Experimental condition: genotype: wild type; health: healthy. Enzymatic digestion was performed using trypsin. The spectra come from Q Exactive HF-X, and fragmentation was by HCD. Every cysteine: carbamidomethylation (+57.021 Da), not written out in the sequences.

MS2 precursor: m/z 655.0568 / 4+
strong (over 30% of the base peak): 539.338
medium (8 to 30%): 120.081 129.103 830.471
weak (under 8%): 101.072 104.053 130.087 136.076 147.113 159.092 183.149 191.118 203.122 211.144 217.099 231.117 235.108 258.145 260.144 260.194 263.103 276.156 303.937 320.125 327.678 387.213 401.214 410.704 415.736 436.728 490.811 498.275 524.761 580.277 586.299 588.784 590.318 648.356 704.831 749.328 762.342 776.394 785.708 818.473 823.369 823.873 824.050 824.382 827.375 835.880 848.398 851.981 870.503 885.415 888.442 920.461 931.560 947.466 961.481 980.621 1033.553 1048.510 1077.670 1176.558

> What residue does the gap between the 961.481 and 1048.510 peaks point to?
It works out to 87.029, which fits serine (S) (residue mass 87.032).

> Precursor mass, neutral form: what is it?
2616.198 Da, found by subtracting 1.00728 from the m/z and multiplying the difference by 4.

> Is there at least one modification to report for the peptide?
Yes, specifically deamidation on N10.

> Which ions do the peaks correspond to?
147.113 y1
276.156 y2
590.318 y5
776.394 y6
961.481 y8
1048.510 y9
524.761 y9^2+
1176.558 y10
588.784 y10^2+
704.831 y12^2+
762.342 y13^2+
835.880 y14^2+
885.415 y15^2+
785.708 y20^3+
824.050 y21^3+
263.103 b2
320.125 b3
749.328 b6
848.398 b7
947.466 b8
824.382 b21^3+
129.103 y1-H2O
130.087 y1-NH3
258.145 y2-H2O
580.277 y10-NH3^2+
827.375 y14-NH3^2+
235.108 a2
101.072 imm Q
104.053 imm M
120.081 imm F
159.092 imm W

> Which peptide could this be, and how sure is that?
FDGWDKVVFN[+0.9840]TMQSGQWGKEEK
Estimated confidence: near certain

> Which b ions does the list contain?
b2, b3, b6, b7, b8 and b21.

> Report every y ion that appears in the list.
y1, y2, y5, y6, y8, y9, y10, y12, y13, y14, y15, y20 and y21.